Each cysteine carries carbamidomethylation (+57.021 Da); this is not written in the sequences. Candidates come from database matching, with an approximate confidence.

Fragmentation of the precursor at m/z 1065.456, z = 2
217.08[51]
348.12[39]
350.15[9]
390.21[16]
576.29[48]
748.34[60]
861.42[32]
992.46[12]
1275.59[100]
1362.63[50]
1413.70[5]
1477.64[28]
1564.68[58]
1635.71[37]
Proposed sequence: SEMFASDSPWMLGDWGGTR
How sure: 99%
Mods: none | Chemical formula: C93H132N24O30S2 | Calculated mass: 2128.8983 Da | Protein: Carbohydrate-selective porin (oprB-II, Q88MX3) | Protein's organism: Pseudomonas putida | Peptide ends: one end was not made by the enzyme | Order not shown by the fragments: S1-E2, P9-W10, G13-D14, G16-R19
Annotation: 1275.59 is y11, 748.34 is y7, 1564.68 is y14, 217.08 is b2, 1362.63 is y12, 576.29 is y5, 348.12 is b3, 1635.71 is y15, 861.42 is y8, 1477.64 is y13, 390.21 is y4, 992.46 is y9, 350.15 is MFA internal

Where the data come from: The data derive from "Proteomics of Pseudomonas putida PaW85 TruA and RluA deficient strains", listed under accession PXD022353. Sampled organism(s): Pseudomonas putida KT2440. For digestion, trypsin was used. The experiment used LTQ Orbitrap XL as its mass spectrometer.